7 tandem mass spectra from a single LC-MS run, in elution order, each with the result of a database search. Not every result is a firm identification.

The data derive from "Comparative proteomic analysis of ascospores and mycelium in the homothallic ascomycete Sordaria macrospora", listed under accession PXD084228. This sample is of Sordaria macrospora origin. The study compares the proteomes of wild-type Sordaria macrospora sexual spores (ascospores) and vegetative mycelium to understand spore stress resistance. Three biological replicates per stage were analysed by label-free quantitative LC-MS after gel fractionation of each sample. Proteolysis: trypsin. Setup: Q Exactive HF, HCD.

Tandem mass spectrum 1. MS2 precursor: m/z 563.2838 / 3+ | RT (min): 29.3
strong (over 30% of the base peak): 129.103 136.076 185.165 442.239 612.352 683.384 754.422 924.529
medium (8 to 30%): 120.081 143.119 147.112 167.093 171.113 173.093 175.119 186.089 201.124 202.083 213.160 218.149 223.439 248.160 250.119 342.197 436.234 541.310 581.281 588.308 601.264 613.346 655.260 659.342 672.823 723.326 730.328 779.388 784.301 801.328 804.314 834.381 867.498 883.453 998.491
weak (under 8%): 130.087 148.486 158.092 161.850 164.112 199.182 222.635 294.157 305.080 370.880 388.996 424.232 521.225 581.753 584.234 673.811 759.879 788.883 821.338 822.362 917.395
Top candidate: LGNDSNYGLAAAVH(cam)TK
Reliability: strong
Ion assignments: y1 +K = 147.112; y2 +T = 248.160; y3 +H(cam) = 442.239; y4 +V = 541.310; y5 +A = 612.352; y6 +A = 683.384; y6²⁺ = 342.197; y7 +A = 754.422; y8 +L = 867.498; y9 +G = 924.529; b2 +LG = 171.113; b6 = 601.264; b8 +YG = 821.338; y1-H2O = 129.103; y1-NH3 = 130.087; y3-H2O = 424.232; b6-NH3 = 584.234; b8-NH3 = 804.314; b9-NH3 = 917.395; a2 = 143.119; int. SN = 202.083; int. VH(cam) = 294.157; int. AAVH(cam) = 436.234; imm Y = 136.076

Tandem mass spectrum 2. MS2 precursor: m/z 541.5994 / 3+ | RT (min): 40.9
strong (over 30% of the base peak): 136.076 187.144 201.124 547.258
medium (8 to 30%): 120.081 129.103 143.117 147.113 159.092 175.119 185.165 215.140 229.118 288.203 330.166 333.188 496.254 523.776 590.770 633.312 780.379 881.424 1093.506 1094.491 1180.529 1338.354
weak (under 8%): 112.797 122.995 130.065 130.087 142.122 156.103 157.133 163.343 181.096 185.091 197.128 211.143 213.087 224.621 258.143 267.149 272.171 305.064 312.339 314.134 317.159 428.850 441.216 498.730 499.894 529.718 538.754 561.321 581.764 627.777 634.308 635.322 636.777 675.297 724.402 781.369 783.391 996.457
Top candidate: not identified

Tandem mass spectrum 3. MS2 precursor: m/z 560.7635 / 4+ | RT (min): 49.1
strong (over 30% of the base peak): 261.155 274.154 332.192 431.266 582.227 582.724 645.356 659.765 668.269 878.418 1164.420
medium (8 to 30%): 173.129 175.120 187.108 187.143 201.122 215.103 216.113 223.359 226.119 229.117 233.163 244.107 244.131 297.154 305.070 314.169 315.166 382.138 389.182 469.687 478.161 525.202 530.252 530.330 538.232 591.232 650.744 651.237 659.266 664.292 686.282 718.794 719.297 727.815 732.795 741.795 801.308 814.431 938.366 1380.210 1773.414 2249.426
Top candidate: QDHN(deam)GFTHQDPGFLDVVANK
Reliability: strong
Close rivals: Q(deam)DHNGFTHQDPGFLDVVANK (very weak)
Positional isomers that this scan does not fully resolve.
Ion assignments for the first candidate: y2 +NK = 261.155; y3 +A = 332.192; y4 +V = 431.266; y5 +V = 530.330; y6 +D = 645.356; b7 = 801.308; b8 +H = 938.366; b8²⁺ = 469.687; b10²⁺ +QD = 591.232; b12²⁺ +PG = 668.269; b13²⁺ +F = 741.795; y2-NH3 = 244.131; y3-NH3 = 315.166; b4-H2O = 478.161; b9-NH3²⁺ = 525.202; b10-NH3 = 1164.420; b10-H2O²⁺ = 582.227; b10-NH3²⁺ = 582.724; b12-H2O²⁺ = 659.266; b12-NH3²⁺ = 659.765; b13-H2O²⁺ = 732.795; int. DV-CO = 187.108; int. LD-CO = 201.122; int. DV = 215.103; int. LD = 229.117; int. DVV = 314.169

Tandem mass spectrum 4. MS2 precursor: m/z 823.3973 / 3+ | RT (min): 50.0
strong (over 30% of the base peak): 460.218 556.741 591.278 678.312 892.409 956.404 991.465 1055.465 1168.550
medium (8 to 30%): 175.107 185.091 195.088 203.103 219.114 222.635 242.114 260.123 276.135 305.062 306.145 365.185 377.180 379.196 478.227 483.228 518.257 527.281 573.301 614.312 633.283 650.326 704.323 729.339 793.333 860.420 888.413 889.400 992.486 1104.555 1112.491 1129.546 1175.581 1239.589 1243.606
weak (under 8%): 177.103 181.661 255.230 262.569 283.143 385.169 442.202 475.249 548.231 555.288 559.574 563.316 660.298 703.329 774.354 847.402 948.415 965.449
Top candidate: GHLDNISNNM(ox)LIGAINAAN(deam)GEANK
Reliability: strong
Ion assignments: y5 = 518.257; y6 +N(deam) = 633.283; y7 +A = 704.323; y9 +NA = 889.400; y13 = 1243.606; b2 +GH = 195.088; b6 = 650.326; b9 +SNN = 965.449; b9²⁺ = 483.228; b10 +M(ox) = 1112.491; b10²⁺ = 556.741; b5-H2O²⁺ = 260.123; b9-NH3 = 948.415; b10-NH3²⁺ = 548.231

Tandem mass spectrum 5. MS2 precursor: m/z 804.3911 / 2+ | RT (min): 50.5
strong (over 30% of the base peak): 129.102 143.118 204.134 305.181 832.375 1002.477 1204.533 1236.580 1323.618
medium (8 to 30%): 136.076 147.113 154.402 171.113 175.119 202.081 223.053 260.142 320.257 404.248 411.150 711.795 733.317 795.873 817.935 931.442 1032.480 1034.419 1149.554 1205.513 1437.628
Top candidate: GINSSFAVYQDVTGK plus a sodium ion in place of a proton (+21.982 Da), site not determined
Reliability: strong
Ion assignments: y1 +K = 147.113; y2 +G = 204.134; y3 +T = 305.181; y4 +V = 404.248; y7 +YQD(na) = 832.375; y8 +V = 931.442; y9 +A = 1002.477; y10 +F = 1149.554; y11 +S = 1236.580; y12 +S = 1323.618; b2 +GI = 171.113; b11 = 1204.533; y1-H2O = 129.102; a2 = 143.118; precursor-NH3²⁺ = 795.873; int. NS = 202.081; imm Y = 136.076

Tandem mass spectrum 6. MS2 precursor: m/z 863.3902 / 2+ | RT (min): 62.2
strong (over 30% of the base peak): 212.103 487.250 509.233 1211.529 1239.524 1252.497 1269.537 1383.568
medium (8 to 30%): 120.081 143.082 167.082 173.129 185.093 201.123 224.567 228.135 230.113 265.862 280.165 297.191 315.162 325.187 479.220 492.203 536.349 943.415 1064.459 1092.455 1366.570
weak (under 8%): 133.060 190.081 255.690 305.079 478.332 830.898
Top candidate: AASINPNDESAFPSLGN with a sodium ion in place of a proton (+21.982 Da); the site is not settled
Reliability: strong
Ion assignments: y1 +N = 133.060; y2 +G = 190.081; y5 +PSL = 487.250; y9 = 943.415; y12 +PND = 1269.537; y13 +N = 1383.568; b2 +AA = 143.082; b3 +S = 230.113; b11 = 1092.455; b12 +F = 1239.524; y12-NH3 = 1252.497; y13-NH3 = 1366.570; b3-H2O = 212.103; b4-H2O = 325.187; a11 = 1064.459; a12 = 1211.529; int. PS-H2O = 167.082; int. SI-CO = 173.129; int. PS = 185.093; int. SI = 201.123; int. IN = 228.135; imm F = 120.081

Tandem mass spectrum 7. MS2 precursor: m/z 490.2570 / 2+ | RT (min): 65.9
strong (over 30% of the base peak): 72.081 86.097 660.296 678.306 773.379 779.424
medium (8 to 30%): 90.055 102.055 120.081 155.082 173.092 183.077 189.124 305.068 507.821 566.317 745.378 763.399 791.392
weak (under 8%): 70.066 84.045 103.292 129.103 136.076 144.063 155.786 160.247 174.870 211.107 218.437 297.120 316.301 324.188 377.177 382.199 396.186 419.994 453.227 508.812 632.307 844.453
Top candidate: EAGGVIELVA with a sodium ion in place of a proton (+21.982 Da) (unlocalised)
Reliability: strong
Ion assignments: y1 +A = 90.055; y2 +V = 189.124; y4 +E(na)L = 453.227; y5 +I = 566.317; y8 +GGV = 779.424; b7 = 678.306; b8 +L = 791.392; b2-H2O = 183.077; b4-H2O = 297.120; b5-H2O = 396.186; b7-H2O = 660.296; b8-H2O = 773.379; a1 = 102.055; a2 = 173.092; a8 = 763.399; imm V = 72.081; imm E-H2O = 84.045; imm L/I = 86.097